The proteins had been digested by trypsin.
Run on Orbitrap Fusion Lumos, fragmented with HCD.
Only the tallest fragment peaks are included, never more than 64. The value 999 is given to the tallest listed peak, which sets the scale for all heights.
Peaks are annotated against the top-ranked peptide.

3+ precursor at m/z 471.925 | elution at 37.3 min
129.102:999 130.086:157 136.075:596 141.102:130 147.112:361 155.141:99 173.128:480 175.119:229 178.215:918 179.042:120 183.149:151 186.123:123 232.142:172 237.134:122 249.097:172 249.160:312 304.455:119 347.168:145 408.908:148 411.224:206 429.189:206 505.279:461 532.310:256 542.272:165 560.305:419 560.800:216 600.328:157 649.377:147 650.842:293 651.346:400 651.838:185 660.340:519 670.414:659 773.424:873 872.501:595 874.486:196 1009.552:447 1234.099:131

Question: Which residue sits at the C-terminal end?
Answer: R, that is, arginine.

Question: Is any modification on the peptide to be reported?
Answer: Yes. To report: a diglycine remnant of ubiquitin on K8.

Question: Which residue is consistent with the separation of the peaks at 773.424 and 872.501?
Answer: The peaks are 99.077 apart, matching valine (V) with residue mass 99.068.

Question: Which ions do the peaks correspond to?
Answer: 773.42 [y5], 136.08 [Imm-Y], 872.50 [y6], 660.34 [y4], 505.28 [y7^2], 1009.55 [y7], 560.31 [y8-H2O^2], 651.35 [y9^2+i], 249.16 [a2], 650.84 [y9^2], 175.12 [y1], 560.80 [y8-NH3^2], 429.19 [YQH internal], 542.27 [b4], 237.13 [HV internal]

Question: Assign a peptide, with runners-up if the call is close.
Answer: {"IYQHVINK(gg)ER": "almost certain, 99%"}

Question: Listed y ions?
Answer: y1, y4, y5, y6, y7 and y9.

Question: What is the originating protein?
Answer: CTP synthase 2 (CTPS2, Q9NRF8), residues 93 to 102.

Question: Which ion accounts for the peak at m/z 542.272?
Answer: The ion b4 gives the peak at m/z 542.272; it corresponds to the first 4 residues (IYQH), charge 1+.